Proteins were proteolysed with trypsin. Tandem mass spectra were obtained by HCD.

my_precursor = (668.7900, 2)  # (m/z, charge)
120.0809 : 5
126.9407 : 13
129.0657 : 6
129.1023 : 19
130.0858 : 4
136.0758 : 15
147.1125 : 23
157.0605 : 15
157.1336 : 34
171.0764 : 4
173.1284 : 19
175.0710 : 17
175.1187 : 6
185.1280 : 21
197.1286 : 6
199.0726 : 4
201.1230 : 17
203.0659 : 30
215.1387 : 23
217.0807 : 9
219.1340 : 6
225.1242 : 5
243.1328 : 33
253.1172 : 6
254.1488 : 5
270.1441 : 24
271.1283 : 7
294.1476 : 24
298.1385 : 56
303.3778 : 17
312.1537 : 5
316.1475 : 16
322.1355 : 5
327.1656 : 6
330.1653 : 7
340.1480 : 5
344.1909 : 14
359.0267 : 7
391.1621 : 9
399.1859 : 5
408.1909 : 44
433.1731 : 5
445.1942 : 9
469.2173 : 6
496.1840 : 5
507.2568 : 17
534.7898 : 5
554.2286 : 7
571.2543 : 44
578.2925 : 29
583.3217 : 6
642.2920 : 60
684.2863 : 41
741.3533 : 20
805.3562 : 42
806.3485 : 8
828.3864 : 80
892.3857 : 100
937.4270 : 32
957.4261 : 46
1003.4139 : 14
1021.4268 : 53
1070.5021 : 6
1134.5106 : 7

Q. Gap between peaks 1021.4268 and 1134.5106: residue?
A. The observed gap, 113.0838, agrees with the residue mass of leucine or isoleucine (L/I), 113.0841.

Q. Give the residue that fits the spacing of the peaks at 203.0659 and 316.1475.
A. Measured gap 113.0816 versus residue mass 113.0841: a match to leucine or isoleucine (L/I).

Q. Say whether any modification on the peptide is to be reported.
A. Yes, report deamidation on N1 and oxidation on M10.

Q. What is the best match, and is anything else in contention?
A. N(deam)SLESYAYNM(ox)K
Conf.: 98%

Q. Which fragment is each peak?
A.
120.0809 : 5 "none"
126.9407 : 13 "none"
129.0657 : 6 "none"
129.1023 : 19 "y1-H2O"
130.0858 : 4 "y1-NH3"
136.0758 : 15 "imm Y"
147.1125 : 23 "y1"
157.0605 : 15 "none"
157.1336 : 34 "none"
171.0764 : 4 "none"
173.1284 : 19 "internal SL-CO"
175.0710 : 17 "a2"
175.1187 : 6 "none"
185.1280 : 21 "none"
197.1286 : 6 "none"
199.0726 : 4 "internal ES-H2O"
201.1230 : 17 "internal SL"
203.0659 : 30 "b2"
215.1387 : 23 "internal LE-CO"
217.0807 : 9 "internal ES"
219.1340 : 6 "none"
225.1242 : 5 "internal LE-H2O"
243.1328 : 33 "internal LE"
253.1172 : 6 "none"
254.1488 : 5 "none"
270.1441 : 24 "none"
271.1283 : 7 "none"
294.1476 : 24 "y2"
298.1385 : 56 "b3-H2O"
303.3778 : 17 "none"
312.1537 : 5 "internal SLE-H2O"
316.1475 : 16 "b3"
322.1355 : 5 "none"
327.1656 : 6 "none"
330.1653 : 7 "internal SLE"
340.1480 : 5 "none"
344.1909 : 14 "y3-CH4SO"
359.0267 : 7 "none"
391.1621 : 9 "y3-NH3"
399.1859 : 5 "none"
408.1909 : 44 "y3"
433.1731 : 5 "none"
445.1942 : 9 "b4"
469.2173 : 6 "none"
496.1840 : 5 "internal AYNM(ox)"
507.2568 : 17 "y4-CH4SO"
534.7898 : 5 "none"
554.2286 : 7 "y4-NH3"
571.2543 : 44 "y4"
578.2925 : 29 "y5-CH4SO"
583.3217 : 6 "none"
642.2920 : 60 "y5"
684.2863 : 41 "none"
741.3533 : 20 "y6-CH4SO"
805.3562 : 42 "y6"
806.3485 : 8 "none"
828.3864 : 80 "y7-CH4SO"
892.3857 : 100 "y7"
937.4270 : 32 "none"
957.4261 : 46 "y8-CH4SO"
1003.4139 : 14 "y8-H2O"
1021.4268 : 53 "y8"
1070.5021 : 6 "none"
1134.5106 : 7 "y9"

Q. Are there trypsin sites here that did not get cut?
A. Missed sites: 0.